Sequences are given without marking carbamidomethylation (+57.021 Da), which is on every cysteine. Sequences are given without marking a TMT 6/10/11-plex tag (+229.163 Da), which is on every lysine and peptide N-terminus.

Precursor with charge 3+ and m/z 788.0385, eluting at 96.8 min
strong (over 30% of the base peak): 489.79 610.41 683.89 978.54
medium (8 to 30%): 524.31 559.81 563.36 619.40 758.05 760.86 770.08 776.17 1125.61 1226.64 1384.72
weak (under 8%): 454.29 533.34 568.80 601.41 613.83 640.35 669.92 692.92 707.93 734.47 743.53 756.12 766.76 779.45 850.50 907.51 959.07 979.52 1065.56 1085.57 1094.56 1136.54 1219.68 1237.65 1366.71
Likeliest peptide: FETGDAGASATFPM[+15.9949]QCSALR (90%)
PTMs: oxidation on M14 | Chemical formula: C97[13C]4H157N26[15N]O34S2 | Calculated monoisotopic mass: 2361.0932 Da | Precursor mass error: +0.2 ppm | Bond coverage: 9 of 19 | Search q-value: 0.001 | Neutral mass: 2361.094 Da | Order taken from the database: F1-D5, A8-S9, F12-M14, Q15-C16, S17-L19
Peak annotations:
489.79 y8^2 or b8^2
559.81 b10-H2O^2
563.36 y9^2
568.80 b10^2
610.41 b11-H2O^2
613.83 y10^2
619.40 b11^2
640.35 y11-H2O^2
683.89 b12-H2O^2 or y12-H2O^2
734.47 y6
779.45 b5
850.50 b6
907.51 b7
959.07 b16^2
978.54 y8 or b8
1065.56 b9
1085.57 b19-H2O^2
1094.56 b19^2
1125.61 y9
1136.54 b10
1219.68 b11-H2O
1226.64 y10
1237.65 b11
1384.72 y12 or b12

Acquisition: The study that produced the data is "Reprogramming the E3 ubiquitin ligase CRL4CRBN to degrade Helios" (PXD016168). In terms of species, the sample is from Homo sapiens. Recorded for this sample: run type: fraction series; strain: Jurkat; material: cells; health: T-cell acute lymphoblastic leukemia cell line; time: 4 hours; tmt channels: vehicle (DMSO) x3, ALV1 1 µM, ALV2 1 µM; fraction: 10. The protease used was trypsin. Instrument = Orbitrap Fusion Lumos; fragmentation = CID. Fragment m/z values are accurate only to about 0.5.